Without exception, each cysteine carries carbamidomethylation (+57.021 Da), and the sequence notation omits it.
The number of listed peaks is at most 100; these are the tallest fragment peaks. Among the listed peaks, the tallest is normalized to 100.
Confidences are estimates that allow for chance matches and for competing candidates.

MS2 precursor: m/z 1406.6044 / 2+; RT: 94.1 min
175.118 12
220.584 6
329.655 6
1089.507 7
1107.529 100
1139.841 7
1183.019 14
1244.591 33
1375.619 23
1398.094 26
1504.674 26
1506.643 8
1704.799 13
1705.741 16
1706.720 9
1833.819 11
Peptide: EFGDTGEGWETVEMHPAYTEEELR
Reliability: 90%
Mods: none; Molecular formula: C122H174N30O45S; Calculated monoisotopic mass: 2811.1970 Da; Precursor mass error: -1.0 ppm; Intensity explained: 79%; Bonds covered: 7 of 23; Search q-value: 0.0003
Peak identities: 175.12 (y1), 1089.51 (y9-H2O), 1107.53 (y9), 1244.59 (y10), 1375.62 (y11), 1398.09 (prec-NH3++), 1504.67 (y12), 1704.80 (y14), 1833.82 (y15)

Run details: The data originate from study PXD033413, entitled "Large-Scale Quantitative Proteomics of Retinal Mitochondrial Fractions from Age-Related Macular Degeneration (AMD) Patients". Organism: Homo sapiens. Recorded for this sample: material: retinal pigment epithelium, organelle-enriched fraction; clinical group: early AMD (Minnesota Grading System stage 2). The sample was digested using trypsin. Acquired on Orbitrap Fusion Lumos.